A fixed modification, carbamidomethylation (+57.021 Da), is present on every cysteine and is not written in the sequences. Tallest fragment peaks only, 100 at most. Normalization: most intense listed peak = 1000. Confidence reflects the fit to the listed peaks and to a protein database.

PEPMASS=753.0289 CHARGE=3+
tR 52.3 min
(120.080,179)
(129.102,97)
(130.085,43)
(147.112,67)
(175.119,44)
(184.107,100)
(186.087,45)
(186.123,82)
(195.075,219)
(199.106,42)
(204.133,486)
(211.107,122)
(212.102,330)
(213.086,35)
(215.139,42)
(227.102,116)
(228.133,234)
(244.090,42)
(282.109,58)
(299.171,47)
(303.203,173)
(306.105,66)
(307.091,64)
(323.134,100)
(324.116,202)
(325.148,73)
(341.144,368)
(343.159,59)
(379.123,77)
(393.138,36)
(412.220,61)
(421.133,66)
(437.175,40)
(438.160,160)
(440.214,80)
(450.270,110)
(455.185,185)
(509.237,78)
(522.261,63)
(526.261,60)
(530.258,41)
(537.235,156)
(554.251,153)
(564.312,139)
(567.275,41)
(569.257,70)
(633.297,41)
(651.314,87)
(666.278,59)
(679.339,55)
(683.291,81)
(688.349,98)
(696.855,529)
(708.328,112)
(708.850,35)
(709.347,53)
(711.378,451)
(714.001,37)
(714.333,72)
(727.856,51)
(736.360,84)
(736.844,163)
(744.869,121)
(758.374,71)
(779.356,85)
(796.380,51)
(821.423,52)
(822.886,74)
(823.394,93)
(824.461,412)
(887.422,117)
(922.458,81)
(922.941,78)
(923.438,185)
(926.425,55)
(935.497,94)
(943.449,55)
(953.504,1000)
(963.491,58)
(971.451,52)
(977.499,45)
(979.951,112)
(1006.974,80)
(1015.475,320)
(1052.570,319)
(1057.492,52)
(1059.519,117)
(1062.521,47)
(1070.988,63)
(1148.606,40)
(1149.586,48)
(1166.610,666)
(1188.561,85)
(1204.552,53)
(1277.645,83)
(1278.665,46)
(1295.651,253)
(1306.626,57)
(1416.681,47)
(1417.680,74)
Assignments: 175.119: y1 +R, 522.261: y4 +AFE, 651.314: y5 +E, 708.328: y6 +G, 821.423: y7 +L, 922.458: y8 +T, 1059.519: y9 +H, 530.258: y9++, 1188.561: y10 +E, 1416.681: y12 +DL, 708.850: y12++, 758.374: y13++ +V, 822.886: y14++ +E, 887.422: y15++ +E, 922.941: y16++ +A, 979.951: y17++ +N, 1015.475: y18++ +A, 228.133: b2 +VQ, 299.171: b3 +A, 633.297: y5-H2O, 971.451: y17-NH3++, 1006.974: y18-NH3++, 1070.988: y19-NH3++, 211.107: b2-NH3, 823.394: b8-H2O, 120.080: immonium F, 709.347: y12++ isotope, 1417.680: y12 isotope
Peptide call: VQANAEEVDLEHTLGEAFER, 99%
Modified residues: none; Elemental formula: C96H149N27O36; Precursor mass error: -0.4 ppm; Matched intensity: 21%; Species: Caenorhabditis elegans; Order not shown by the fragments: V1-Q2, D9-L10, A17-E19

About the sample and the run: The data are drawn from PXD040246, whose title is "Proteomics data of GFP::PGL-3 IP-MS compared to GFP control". Sample source (organism): Caenorhabditis elegans. The digestion used trypsin. Spectra were acquired by HCD fragmentation; the instrument was Orbitrap Exploris 480.